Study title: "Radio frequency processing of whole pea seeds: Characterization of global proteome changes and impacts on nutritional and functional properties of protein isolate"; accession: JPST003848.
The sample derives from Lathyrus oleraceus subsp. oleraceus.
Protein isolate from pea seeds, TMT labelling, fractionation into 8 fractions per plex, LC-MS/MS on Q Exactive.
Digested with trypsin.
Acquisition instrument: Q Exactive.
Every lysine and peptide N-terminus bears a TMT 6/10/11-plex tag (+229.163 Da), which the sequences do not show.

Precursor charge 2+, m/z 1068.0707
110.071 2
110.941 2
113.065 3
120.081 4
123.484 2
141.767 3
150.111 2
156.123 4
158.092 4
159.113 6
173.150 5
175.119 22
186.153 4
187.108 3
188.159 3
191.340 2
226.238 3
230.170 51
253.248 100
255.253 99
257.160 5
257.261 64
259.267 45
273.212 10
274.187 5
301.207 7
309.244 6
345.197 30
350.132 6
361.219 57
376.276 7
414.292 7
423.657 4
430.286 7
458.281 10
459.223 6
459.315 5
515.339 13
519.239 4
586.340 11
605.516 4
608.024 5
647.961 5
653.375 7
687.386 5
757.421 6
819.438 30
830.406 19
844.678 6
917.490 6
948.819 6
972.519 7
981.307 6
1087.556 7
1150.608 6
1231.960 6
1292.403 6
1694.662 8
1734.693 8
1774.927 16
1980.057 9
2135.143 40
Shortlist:
- DLQEDKEPVFDSVR, probability 0.99
PTMs: only the fixed ones
Elemental formula: C88[13C]8H153N21[15N]2O31
Mass error: -2.0 ppm
Cleavages seen: 8 of 13
Protein: argininosuccinate lyase (KIW84_051596, A0A9D5AG87)
Position in protein: 394-407
Organism: Pisum sativum
Measured neutral mass: 2134.127 Da
Stretches of unproven order: E4-D5, K6-E7, P8-D11
Marked peaks:
F immonium	120.081
y1-NH3	158.092
y1	175.119
cleaved tag	230.170
y2-NH3	257.160
y2	274.187
b1	345.197
FDS internal	350.132
y3	361.219
a2	430.286
b2	458.281
y4-NH3	459.223
b3	586.340
y9^2	653.375
y7	819.438
b5	830.406
b11	1774.927
p	2135.143